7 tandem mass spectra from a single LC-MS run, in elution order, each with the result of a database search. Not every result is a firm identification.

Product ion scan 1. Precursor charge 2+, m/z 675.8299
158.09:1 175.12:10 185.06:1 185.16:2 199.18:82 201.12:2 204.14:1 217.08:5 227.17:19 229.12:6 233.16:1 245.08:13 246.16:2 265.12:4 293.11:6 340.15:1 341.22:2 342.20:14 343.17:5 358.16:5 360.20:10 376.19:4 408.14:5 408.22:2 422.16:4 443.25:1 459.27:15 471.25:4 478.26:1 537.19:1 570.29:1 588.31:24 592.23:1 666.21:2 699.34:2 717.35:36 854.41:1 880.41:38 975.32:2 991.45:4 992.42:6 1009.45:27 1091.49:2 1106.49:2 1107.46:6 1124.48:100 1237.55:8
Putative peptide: no reliable match

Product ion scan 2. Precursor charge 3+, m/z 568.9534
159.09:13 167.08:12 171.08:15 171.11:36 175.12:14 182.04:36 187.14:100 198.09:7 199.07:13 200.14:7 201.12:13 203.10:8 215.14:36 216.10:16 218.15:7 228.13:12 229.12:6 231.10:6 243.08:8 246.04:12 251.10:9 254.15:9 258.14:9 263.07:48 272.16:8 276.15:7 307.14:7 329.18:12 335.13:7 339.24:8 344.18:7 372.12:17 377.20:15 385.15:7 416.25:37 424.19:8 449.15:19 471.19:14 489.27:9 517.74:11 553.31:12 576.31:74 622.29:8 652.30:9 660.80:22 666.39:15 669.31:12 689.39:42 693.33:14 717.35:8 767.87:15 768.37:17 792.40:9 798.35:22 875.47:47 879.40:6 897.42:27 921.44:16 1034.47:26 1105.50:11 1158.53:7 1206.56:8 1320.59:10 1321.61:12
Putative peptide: no peptide assigned

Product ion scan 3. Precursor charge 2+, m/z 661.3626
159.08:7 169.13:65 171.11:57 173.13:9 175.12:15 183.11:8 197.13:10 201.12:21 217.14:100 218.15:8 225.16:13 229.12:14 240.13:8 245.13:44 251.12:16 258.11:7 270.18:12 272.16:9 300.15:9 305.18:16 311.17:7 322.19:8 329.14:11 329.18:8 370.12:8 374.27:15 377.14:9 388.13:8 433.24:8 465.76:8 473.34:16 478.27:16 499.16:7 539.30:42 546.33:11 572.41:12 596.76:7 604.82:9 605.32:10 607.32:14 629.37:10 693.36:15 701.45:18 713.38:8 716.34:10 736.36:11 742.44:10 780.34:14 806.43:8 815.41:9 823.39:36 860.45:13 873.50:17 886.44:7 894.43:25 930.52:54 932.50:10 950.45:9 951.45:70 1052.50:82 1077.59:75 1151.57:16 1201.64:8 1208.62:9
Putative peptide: IMFGGDEVLK[Methyl]AK, fairly high, 85%
Ion assignments: 201.12 is y2-NH3+ | 217.14 is a2+ | 218.15 is y2+ | 245.13 is b2+ | 377.14 is int. FGGD | 465.76 is y9++ | 473.34 is y4+ | 539.30 is y10++ | 572.41 is y5+ | 604.82 is y11++ | 605.32 is y11++ iso1 | 701.45 is y6+ | 873.50 is y8+ | 930.52 is y9+ | 1077.59 is y10+ | 1208.62 is y11+

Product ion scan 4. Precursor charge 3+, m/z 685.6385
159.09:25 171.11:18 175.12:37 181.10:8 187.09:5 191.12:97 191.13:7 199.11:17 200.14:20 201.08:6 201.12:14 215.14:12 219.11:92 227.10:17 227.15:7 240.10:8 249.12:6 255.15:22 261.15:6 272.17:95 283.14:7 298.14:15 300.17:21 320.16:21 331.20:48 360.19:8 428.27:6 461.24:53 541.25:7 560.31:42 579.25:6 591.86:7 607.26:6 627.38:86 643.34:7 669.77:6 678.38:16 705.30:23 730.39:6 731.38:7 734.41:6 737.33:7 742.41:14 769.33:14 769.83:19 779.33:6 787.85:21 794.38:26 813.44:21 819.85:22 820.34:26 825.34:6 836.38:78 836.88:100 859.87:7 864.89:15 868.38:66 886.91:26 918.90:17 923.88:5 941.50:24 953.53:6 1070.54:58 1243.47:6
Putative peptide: AFTPTQAEETYSM[Oxidation]VTANR and a sodium ion in place of a proton (+21.982 Da), position not fixed by the fragments, fairly high, 90%
Ion assignments: 175.12 is y1+ | 191.12 is a2+ | 219.11 is b2+ | 320.16 is b3+ | 360.19 is y3+ | 461.24 is y4+ | 560.31 is y5+ | 579.25 is y15+++ | 643.34 is y6-CH4SO+ | 669.77 is y11++ | 705.30 is y12++ | 737.33 is y13-CH4SO++ | 769.33 is y13++ | 769.83 is y13++ iso1 | 787.85 is y14-CH4SO++ | 794.38 is y7+ | 819.85 is y14++ | 820.34 is y14++ iso1 | 859.87 is y15-NH3++ | 868.38 is b8+ | 886.91 is y16-CH4SO++ | 918.90 is y16++

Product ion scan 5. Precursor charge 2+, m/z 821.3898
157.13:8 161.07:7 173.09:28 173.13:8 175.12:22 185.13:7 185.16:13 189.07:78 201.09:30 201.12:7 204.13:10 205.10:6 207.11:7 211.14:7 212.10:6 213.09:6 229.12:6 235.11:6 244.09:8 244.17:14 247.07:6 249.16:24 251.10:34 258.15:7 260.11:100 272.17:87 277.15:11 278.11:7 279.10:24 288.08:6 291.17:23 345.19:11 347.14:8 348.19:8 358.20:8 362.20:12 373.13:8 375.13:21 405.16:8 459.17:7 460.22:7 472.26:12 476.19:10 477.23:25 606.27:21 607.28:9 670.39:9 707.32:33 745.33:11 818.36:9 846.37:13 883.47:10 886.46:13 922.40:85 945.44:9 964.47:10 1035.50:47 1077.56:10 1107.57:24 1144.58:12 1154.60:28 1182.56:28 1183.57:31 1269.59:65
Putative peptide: no confident match

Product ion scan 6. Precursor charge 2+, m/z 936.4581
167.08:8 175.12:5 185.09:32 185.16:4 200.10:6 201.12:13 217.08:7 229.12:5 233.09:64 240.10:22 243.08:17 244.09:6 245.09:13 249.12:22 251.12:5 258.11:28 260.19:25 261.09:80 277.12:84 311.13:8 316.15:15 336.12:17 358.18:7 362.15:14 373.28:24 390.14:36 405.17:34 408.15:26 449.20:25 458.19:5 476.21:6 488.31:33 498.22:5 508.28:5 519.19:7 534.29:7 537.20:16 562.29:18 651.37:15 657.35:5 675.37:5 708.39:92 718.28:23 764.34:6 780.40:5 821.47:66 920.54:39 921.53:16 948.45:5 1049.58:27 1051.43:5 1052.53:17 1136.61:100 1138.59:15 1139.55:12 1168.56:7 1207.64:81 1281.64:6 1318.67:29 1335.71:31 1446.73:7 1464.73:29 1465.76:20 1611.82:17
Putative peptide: no reliable match

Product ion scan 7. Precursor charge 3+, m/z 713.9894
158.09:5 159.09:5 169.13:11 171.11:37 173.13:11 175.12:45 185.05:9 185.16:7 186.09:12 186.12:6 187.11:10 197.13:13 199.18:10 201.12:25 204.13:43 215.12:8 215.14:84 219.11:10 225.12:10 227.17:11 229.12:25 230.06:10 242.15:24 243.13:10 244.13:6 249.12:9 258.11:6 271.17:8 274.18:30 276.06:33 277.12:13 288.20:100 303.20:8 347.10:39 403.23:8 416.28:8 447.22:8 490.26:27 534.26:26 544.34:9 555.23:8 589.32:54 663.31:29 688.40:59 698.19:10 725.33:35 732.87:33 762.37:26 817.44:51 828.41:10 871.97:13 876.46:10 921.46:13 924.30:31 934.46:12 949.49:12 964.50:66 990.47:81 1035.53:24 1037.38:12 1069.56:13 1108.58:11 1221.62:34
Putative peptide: C[Carbamidomethyl]DAVDDPELIDLVEMEVR and a sodium ion in place of a proton (+21.982 Da), position not fixed by the fragments, fairly high, 90%
Ion assignments: 158.09 is y1-NH3+ | 175.12 is y1+ | 274.18 is y2+ | 276.06 is b2+ | 347.10 is b3+ | 403.23 is y3+ | 534.26 is y4+ | 663.31 is y5+ | 732.87 is y12++ | 762.37 is y6+ | 924.30 is b8+ | 990.47 is y8+ | 1037.38 is b9+

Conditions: The enzyme used for digestion was trypsin. Note that the instrument was Q Exactive.